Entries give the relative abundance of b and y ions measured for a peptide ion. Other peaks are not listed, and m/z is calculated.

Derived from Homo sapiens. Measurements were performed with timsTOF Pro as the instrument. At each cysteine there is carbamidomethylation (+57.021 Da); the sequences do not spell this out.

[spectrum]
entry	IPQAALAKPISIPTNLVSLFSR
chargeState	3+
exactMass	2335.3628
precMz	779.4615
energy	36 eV
# m/z Relative label
1 445.777 0.690 b9^2
2 481.277 0.619 b5
3 522.303 0.135 y4
4 545.835 0.677 b11^2
5 567.319 0.961 y10^2
6 594.361 1.000 b6
7 602.377 0.522 b12^2
8 609.336 0.884 y5
9 623.861 0.516 y11^2
10 650.903 0.819 b13^2
11 665.398 0.400 b7
12 708.404 0.581 y6
13 758.448 0.562 b15^2
14 772.446 0.606 y14^2
15 793.493 0.374 b8
16 821.488 0.264 y7
17 836.493 0.568 y15^2
18 872.012 0.503 y16^2
19 890.546 0.071 b9
20 935.531 0.284 y8
21 964.072 0.768 y18^2
22 964.583 0.600 b19^2
23 999.591 0.536 y19^2
24 1036.579 0.452 y9
25 1090.662 0.058 b11
26 1133.631 0.555 y10
27 1203.746 0.161 b12

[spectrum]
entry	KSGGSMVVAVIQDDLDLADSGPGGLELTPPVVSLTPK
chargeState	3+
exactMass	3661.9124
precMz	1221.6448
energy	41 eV
# m/z Relative label
1 458.297 0.681 y4
2 469.289 0.755 y9^2
3 545.329 0.840 y5
4 647.318 0.404 b7
5 697.419 0.809 y13^2
6 746.387 0.606 b8
7 874.993 0.202 y18^2
8 937.572 0.383 y9
9 968.025 0.660 y20^2
10 1038.619 0.617 y10
11 1107.041 0.117 b23^2
12 1192.094 1.000 b25^2
13 1280.746 0.255 y12
14 1313.157 0.968 b27^2
15 1363.681 0.840 b28^2
16 1374.221 0.521 y27^2
17 1604.926 0.894 y16

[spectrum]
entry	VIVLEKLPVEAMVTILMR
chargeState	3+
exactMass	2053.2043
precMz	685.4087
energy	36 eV
# m/z Relative label
1 306.159 0.195 y2
2 419.243 0.366 y3
3 532.328 0.443 y4
4 554.355 0.321 b5
5 596.371 0.366 b11^2
6 633.375 0.301 y5
7 682.450 0.248 b6
8 686.888 0.488 y12^2
9 732.444 0.240 y6
10 761.949 0.268 b14^2
11 795.534 0.207 b7
12 863.484 0.313 y7
13 921.533 1.000 y16^2
14 934.521 0.134 y8
15 991.655 0.175 b9
16 1063.564 0.431 y9
17 1191.735 0.061 b11
18 1259.685 0.126 y11

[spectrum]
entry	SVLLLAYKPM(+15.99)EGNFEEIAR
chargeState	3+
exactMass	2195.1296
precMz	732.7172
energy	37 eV
# m/z Relative label
1 300.192 0.780 b3
2 413.276 0.246 b4
3 488.283 0.508 y4
4 617.325 0.661 y5
5 654.798 0.483 y11^2
6 718.846 0.661 y12^2
7 760.460 0.627 b7
8 764.394 0.390 y6
9 800.377 0.576 y13^2
10 835.896 0.983 y14^2
11 878.437 0.271 y7
12 892.438 1.000 y15^2
13 919.456 0.076 b16^2
14 935.458 0.458 y8
15 948.980 0.678 y16^2
16 1005.522 0.856 y17^2
17 1308.589 0.186 y11

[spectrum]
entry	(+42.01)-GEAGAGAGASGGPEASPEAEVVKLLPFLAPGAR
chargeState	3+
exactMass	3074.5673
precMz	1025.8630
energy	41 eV
# m/z Relative label
1 300.119 0.655 b3
2 357.140 0.747 b4
3 428.178 0.655 b5
4 471.267 0.732 y5
5 485.199 1.000 b6
6 556.236 0.803 b7
7 613.258 0.303 b8
8 684.295 0.563 b9
9 771.327 0.380 b10
10 828.473 0.444 y8
11 904.027 0.711 y17^2
12 983.062 0.697 y19^2
13 1096.110 0.866 y21^2
14 1124.620 0.641 y22^2
15 1153.131 0.591 y23^2
16 1196.647 0.704 y24^2
17 1260.677 0.747 y26^2

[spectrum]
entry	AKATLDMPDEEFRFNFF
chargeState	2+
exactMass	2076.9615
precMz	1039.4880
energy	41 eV
# m/z Relative label
1 485.308 0.224 b5
2 600.335 1.000 b6
3 730.367 0.448 y5
4 731.376 0.878 b7
5 1006.478 0.402 y7
6 1348.609 0.523 b12

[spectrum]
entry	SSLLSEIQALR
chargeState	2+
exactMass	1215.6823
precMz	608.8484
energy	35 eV
# m/z Relative label
1 487.299 0.794 y4
2 600.383 0.876 y5
3 729.425 0.474 y6
4 816.457 0.959 y7
5 929.541 1.000 y8

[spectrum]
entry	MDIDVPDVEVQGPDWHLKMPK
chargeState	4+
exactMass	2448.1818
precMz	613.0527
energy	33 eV
# m/z Relative label
1 188.107 0.078 y3^2
2 375.206 0.664 y3
3 470.265 0.655 y7^2
4 475.186 0.689 b4
5 574.254 0.836 b5
6 604.816 0.828 y10^2
7 616.385 0.836 y5
8 668.845 0.888 y11^2
9 718.379 0.750 y12^2
10 753.444 1.000 y6
11 786.334 0.354 b7
12 885.402 0.405 b8
13 939.523 0.172 y7
14 1208.625 0.362 y10

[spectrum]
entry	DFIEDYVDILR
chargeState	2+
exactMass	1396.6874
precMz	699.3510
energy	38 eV
# m/z Relative label
1 263.103 0.432 b2
2 288.203 0.208 y2
3 376.187 0.424 b3
4 401.287 0.249 y3
5 505.229 0.195 b4
6 516.314 0.581 y4
7 615.382 0.756 y5
8 620.256 0.146 b5
9 778.446 0.653 y6
10 893.473 0.679 y7
11 997.415 0.118 b8
12 1022.515 1.000 y8
13 1135.599 0.324 y9